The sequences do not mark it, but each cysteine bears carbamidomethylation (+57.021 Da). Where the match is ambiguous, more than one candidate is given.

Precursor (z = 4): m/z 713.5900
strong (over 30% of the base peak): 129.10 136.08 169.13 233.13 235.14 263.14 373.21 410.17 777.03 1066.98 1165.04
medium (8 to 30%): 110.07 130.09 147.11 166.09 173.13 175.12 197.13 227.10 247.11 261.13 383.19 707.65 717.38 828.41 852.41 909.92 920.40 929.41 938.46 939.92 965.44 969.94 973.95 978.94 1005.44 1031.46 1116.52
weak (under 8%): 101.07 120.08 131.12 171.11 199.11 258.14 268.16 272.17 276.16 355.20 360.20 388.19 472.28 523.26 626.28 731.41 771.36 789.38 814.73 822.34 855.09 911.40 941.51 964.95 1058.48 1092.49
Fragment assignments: {"imm Q": 101.07, "imm H": 110.07, "y1-H2O": 129.10, "y1-NH3": 130.09, "imm Y": 136.08, "y1": 147.11, "internal PV-CO": 169.13, "internal VA": 171.11, "internal PV": 197.13, "internal PE-CO": 199.11, "internal PE": 227.10, "internal M[Oxidation]L-CO": 233.13, "a2": 235.14, "internal VM[Oxidation]": 247.11, "y2-H2O": 258.14, "internal M[Oxidation]L": 261.13, "b2": 263.14, "internal PVA": 268.16, "y2": 276.16, "y3-H2O": 355.20, "internal VM[Oxidation]L": 360.20, "y3": 373.21, "internal PVAD": 383.19, "b3": 410.17, "y4": 472.28, "b4": 523.26, "internal PVADQD": 626.28, "y7": 717.38, "y20+++": 777.03, "y21+++": 814.73, "y8-H2O": 828.41, "y14++": 852.41, "y15++": 909.92, "y16-H2O++": 964.95, "y16-NH3++": 965.44, "y16++": 973.95, "y17++": 1031.46, "y18-NH3++": 1058.48, "y18++": 1066.98, "y19++": 1116.52, "y20++": 1165.04}
Proposed peptide: YVM[Oxidation]LPVADQDQCIRHYEGSTVPEK - 0.99
Elemental formula: C123H191N33O41S2
Cleavages seen: 14 of 23
Protein match: Haptoglobin (HP, P00738)
Order not shown by the fragments: Y1-V2, Q11-E17, G18-T20

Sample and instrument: Organism(s): Homo sapiens. Sample conditions: material: right atrium biopsy; clinical group: mitral valve regurgitation; fraction: 3. The proteins underwent trypsin digestion. The fragmentation method was HCD, and the measurements were made on Q Exactive.